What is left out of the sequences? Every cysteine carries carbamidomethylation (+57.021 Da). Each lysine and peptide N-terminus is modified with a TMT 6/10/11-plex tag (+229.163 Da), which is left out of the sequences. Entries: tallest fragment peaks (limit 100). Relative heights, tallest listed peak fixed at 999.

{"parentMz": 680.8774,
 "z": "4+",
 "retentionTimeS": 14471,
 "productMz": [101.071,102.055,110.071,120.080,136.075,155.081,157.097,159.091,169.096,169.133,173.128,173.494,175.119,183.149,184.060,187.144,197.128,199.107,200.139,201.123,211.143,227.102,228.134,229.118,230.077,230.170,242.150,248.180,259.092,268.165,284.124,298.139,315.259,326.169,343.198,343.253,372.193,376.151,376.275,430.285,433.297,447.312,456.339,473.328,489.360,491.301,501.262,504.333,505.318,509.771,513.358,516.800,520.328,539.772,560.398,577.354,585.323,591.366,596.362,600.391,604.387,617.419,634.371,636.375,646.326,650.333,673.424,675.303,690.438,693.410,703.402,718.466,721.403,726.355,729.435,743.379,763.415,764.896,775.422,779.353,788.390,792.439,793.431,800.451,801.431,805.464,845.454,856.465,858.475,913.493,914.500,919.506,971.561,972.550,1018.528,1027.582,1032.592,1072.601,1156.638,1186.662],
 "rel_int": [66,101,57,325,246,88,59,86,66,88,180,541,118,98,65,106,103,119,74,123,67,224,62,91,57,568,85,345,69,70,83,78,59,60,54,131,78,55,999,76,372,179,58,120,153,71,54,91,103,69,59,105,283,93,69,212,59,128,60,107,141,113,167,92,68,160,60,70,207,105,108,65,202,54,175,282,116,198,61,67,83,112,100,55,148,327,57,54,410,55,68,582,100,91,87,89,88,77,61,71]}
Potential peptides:
1) ISFIDNIATLQLGSPEASNSGK	almost certain
Modified residues: only the fixed ones
Molecular formula: C114[13C]8H200N28[15N]2O39
Mass error: +0.3 ppm
Intensity explained: 39%
Bonds covered: 14 of 21
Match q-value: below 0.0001
Interpreted peaks: 101.071 (Imm-Q) | 102.055 (Imm-E) | 120.080 (Imm-F) | 230.170 (intact tag) | 298.139 (int(PEA)) | 315.259 (a1) | 343.198 (int(TLQ)) | 343.253 (b1) | 376.275 (y1) | 430.285 (b2) | 433.297 (y2) | 501.262 (y8-NH3(2+)) | 509.771 (y8(2+)) | 520.328 (y3) | 577.354 (b3) | 634.371 (y4) | 690.438 (b4) | 721.403 (y5) | 792.439 (y6) | 805.464 (b5) | 919.506 (b6) | 1018.528 (y8) | 1032.592 (b7) | 1186.662 (b9-H2O)

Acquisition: The biological source of the sample is Sus scrofa domesticus. Sample details: strain: Large White; material: myocardial tissue. Digestion protease: trypsin. Instrument = Orbitrap Fusion; fragmentation = HCD.